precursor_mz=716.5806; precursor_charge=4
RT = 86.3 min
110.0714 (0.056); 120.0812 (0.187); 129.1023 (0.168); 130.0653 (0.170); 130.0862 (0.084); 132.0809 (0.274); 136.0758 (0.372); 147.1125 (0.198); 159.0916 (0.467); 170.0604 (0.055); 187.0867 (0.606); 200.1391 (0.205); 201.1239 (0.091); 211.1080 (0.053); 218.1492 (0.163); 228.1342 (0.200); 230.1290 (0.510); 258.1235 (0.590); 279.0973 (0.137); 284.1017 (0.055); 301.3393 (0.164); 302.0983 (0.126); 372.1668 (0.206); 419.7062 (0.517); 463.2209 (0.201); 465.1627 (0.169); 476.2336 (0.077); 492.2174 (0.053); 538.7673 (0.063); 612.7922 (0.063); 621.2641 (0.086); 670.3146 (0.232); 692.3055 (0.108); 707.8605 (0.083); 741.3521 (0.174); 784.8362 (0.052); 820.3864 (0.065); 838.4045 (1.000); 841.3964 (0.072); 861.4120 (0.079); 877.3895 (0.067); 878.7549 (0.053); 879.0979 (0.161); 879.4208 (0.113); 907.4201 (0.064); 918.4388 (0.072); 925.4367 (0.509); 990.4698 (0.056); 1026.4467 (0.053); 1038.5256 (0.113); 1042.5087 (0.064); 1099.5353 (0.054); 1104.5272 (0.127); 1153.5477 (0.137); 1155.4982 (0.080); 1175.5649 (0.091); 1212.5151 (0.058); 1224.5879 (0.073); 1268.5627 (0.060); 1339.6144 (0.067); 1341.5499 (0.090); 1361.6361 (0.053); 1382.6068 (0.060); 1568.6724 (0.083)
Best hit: AWNLENRFSGWYDADLSPAGHEEAK, 99%
PTMs: none
Error: -2.3 ppm
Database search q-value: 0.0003
Taxon: Mus musculus
Precursor neutral mass: 2862.293 Da
Specificity: one end was not made by the enzyme
Order not shown by the fragments: A1-W2, L4-G10, G20-H21
Fragment annotation: 838.4045 [y8], 258.1235 [b2], 419.7062 [y8 2+], 230.1290 [a2], 925.4367 [y9], 159.0916 [immonium W], 136.0758 [immonium Y], 670.3146 [y6], 372.1668 [b3], 200.1391 [y2-H2O], 463.2209 [y9 2+], 228.1342 [int NL], 147.1125 [y1], 120.0812 [immonium F], 741.3521 [y7], 465.1627 [int YDAD], 129.1023 [y1-H2O], 218.1492 [y2], 279.0973 [int YD], 1153.5477 [y11], 302.0983 [int DAD], 1038.5256 [y10], 1175.5649 [b10], 201.1239 [y2-NH3], 621.2641 [int PAGHEE], 130.0862 [y1-NH3], 476.2336 [y4], 1224.5879 [y12], 1339.6144 [y13], 820.3864 [y8-H2O], 907.4201 [y9-H2O], 612.7922 [y12 2+], 110.0714 [immonium H], 1361.6361 [b11], 492.2174 [int PAGHE]

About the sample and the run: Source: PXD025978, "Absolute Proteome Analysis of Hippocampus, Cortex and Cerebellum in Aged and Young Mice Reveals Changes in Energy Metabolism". Derived from Mus musculus. Experimental condition: strain: C57BL/10J; extract: SDS lysate, MED FASP LysC and trypsin digest. The proteins had been digested by trypsin. Mass spectrometer: Q Exactive HF. Fragmentation method: HCD.